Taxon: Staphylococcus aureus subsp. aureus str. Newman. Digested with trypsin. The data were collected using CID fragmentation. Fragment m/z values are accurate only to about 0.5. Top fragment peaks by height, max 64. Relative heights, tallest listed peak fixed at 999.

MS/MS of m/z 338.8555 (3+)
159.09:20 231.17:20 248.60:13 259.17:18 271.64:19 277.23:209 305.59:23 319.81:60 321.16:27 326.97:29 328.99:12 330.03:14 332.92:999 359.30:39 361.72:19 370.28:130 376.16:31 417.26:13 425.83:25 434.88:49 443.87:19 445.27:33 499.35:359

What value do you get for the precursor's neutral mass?
1013.545 Da, found by subtracting 1.00728 from the m/z and multiplying the difference by 3.

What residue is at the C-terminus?
K, that is, lysine.

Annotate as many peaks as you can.
m/z 359.30: y(3) +LVK
m/z 277.23: y(5)++ +GH
m/z 370.28: y(6)++ +W
m/z 445.27: b(3)-NH3
m/z 319.81: b(5)-H2O++
m/z 376.16: b(6)-H2O++
m/z 425.83: b(7)-H2O++
m/z 332.92: p-H2O+++
m/z 159.09: imm W

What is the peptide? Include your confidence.
#1 QFWGHLVK: 0.99

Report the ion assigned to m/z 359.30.
The ion observed at m/z 359.30 is y(3). It represents the last 3 residues (LVK), charge 1+.